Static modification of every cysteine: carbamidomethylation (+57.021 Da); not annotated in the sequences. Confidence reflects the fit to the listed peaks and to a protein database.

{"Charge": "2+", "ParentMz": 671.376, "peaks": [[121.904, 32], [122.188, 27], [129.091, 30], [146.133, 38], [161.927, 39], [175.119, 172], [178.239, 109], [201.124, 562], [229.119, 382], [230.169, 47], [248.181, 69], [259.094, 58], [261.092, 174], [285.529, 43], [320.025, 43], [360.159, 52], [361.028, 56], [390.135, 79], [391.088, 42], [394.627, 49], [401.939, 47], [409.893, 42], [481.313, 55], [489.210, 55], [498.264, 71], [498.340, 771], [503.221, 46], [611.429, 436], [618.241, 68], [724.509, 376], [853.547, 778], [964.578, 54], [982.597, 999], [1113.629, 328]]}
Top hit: DLMEELLPLLR
Conf.: 0.99
Could also be: none
Calculated monoisotopic mass: 1340.7374 Da
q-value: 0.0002
Precursor neutral mass: 1340.737 Da
Explained peaks: 175.119 [y1], 201.124 [a2], 229.119 [b2], 259.094 [internal EE], 261.092 [internal ME], 360.159 [b3], 390.135 [internal MEE], 481.313 [y4-NH3], 489.210 [b4], 498.340 [y4], 503.221 [internal LMEE], 611.429 [y5], 618.241 [b5], 724.509 [y6], 853.547 [y7], 964.578 [y8-H2O], 982.597 [y8], 1113.629 [y9]

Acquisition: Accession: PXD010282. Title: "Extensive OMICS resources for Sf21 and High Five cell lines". The study's record names Spodoptera frugiperda and Trichoplusia ni. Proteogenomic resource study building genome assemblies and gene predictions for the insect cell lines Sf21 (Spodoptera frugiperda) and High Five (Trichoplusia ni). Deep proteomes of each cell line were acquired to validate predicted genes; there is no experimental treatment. Cleavage enzyme: trypsin. Fragment m/z values are singly charged equivalents where a charge could be assigned, and as recorded otherwise.